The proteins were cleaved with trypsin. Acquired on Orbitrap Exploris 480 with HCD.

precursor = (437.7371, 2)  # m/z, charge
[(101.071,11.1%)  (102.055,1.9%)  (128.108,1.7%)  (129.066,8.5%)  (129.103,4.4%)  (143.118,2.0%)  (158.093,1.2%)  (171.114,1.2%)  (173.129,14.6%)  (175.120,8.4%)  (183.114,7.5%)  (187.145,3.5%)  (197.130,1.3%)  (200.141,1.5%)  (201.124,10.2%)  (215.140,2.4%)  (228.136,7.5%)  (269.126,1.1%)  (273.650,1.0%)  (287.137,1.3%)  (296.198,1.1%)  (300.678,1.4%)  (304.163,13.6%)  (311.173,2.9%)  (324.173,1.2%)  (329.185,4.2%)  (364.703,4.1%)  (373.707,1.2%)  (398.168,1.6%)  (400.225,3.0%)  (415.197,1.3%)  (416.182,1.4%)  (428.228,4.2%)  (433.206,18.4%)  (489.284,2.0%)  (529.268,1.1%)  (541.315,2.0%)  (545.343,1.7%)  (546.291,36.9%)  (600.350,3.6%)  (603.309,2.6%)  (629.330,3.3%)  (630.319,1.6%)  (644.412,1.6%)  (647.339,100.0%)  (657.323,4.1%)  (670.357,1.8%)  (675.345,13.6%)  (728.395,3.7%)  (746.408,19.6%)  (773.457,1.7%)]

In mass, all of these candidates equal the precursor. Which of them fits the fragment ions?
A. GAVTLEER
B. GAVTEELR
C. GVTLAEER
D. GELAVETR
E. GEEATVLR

A
b and y ions matched: 12 for A, 10 for B, 3 for C, 1 for D and 1 for E.

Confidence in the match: very high, 99%
Fragment assignments: 101.07 -> a2; 102.06 -> immonium E; 129.07 -> b2; 143.12 -> AV-28 internal; 158.09 -> y1-17; 171.11 -> AV internal; 173.13 -> VT-28 internal; 175.12 -> y1; 183.11 -> VT-18 internal; 187.15 -> TL-28 internal; 197.13 -> TL-18 internal; 200.14 -> a3; 201.12 -> VT internal; 215.14 -> TL internal; 228.14 -> b3; 273.65 -> y4^2+; 287.14 -> y2-17; 304.16 -> y2; 311.17 -> b4-18; 324.17 -> y5^2+; 329.19 -> b4; 364.70 -> y6-18^2+; 373.71 -> y6^2+; 400.23 -> y7-18^2+; 415.20 -> y3-18; 416.18 -> y3-17; 433.21 -> y3; 529.27 -> y4-17; 546.29 -> y4; 629.33 -> y5-18; 647.34 -> y5; 728.40 -> y6-18; 746.41 -> y6